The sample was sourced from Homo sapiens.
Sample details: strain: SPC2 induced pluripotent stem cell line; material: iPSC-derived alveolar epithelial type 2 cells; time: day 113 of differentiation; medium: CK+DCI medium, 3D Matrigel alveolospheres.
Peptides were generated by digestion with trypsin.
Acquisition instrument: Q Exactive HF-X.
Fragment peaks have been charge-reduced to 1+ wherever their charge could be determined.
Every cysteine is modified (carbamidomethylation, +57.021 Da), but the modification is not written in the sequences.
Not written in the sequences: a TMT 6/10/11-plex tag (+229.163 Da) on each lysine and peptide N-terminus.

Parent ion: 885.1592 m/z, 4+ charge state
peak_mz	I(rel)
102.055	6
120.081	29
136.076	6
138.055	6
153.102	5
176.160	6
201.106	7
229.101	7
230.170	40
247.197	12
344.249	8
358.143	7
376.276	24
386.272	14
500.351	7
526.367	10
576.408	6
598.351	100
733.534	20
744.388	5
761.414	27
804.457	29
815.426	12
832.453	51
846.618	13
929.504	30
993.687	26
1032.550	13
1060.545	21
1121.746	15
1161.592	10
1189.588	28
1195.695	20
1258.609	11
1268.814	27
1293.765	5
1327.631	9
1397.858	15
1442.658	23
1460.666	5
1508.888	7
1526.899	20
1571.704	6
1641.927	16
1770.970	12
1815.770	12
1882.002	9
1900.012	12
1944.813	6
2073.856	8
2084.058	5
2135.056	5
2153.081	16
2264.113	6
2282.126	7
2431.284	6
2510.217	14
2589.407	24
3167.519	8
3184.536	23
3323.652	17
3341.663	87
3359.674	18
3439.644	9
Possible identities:
* RPDYAPMES[Phospho]S[Phospho]DEEDEEFQFIKK - confident
Mods: phosphorylation on S9 and phosphorylation on S10 | Share of listed intensity explained: 63% | Cleavages seen: 18 of 21 | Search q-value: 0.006 | From protein: Microfibrillar-associated protein 1 (MFAP1, P55081) | Protein's organism: Homo sapiens
Matched peaks:
y1: 376.28
y2: 733.53
y3: 846.62
y4: 993.69
y5: 1121.75
y6: 1268.81
y7: 1397.86
y8: 1526.90
y9: 1641.93
y10: 1770.97
y11: 1900.01
b1: 386.27
b3: 598.35
b4: 761.41
b5: 832.45
b6: 929.50
b7: 1060.55
b8: 1189.59
y8-H2O: 1508.89
y11-H2O: 1882.00
y13-H3PO4: 2084.06
b4-NH3: 744.39
b5-NH3: 815.43
b9-H3PO4: 1258.61
a5: 804.46
a7: 1032.55
a8: 1161.59
PM-CO internal: 201.11
PM internal: 229.10
PME internal: 358.14
immonium E: 102.06
immonium F: 120.08
immonium Y: 136.08
intact tag: 230.17